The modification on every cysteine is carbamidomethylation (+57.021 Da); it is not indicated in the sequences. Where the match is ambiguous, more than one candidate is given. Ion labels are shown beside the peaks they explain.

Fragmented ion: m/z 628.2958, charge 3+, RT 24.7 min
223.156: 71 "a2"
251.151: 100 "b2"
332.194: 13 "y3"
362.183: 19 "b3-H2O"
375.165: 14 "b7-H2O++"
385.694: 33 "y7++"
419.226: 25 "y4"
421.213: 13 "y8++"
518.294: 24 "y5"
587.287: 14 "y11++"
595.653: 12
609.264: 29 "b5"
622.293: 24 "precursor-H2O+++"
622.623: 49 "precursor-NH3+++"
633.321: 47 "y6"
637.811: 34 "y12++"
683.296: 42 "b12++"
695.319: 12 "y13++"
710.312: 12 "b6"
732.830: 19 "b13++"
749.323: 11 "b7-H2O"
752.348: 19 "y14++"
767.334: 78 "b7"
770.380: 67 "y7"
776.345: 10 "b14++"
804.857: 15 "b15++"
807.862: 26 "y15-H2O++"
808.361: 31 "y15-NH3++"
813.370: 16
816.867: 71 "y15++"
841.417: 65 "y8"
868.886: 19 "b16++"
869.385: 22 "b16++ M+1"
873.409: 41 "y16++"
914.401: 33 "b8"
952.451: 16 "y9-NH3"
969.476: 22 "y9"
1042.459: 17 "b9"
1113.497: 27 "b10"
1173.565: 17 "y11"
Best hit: HLENDTGFQAHDVSGQK (confidence 99%)
Formula: C79H119N25O29
Theoretical neutral mass: 1881.8606 Da
Mass error: +2.7 ppm
Backbone bonds with an ion: 16 of 16
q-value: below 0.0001
Measured neutral mass: 1881.866 Da
Residues whose order the peaks leave open: none

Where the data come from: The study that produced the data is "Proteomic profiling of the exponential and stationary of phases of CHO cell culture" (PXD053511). organism=Cricetulus griseus. Conditions of this sample: strain: CHO-K1GS (non-antibody producing); material: cell pellet; medium: CD FortiCHO with 4 mM L-glutamine; treatment: cycloheximide before harvest; dose: 100 µg/ml for 5 min; time: 96 h (exponential phase). Peptides were produced with trypsin as the protease. Instrument = Orbitrap Eclipse; fragmentation = HCD.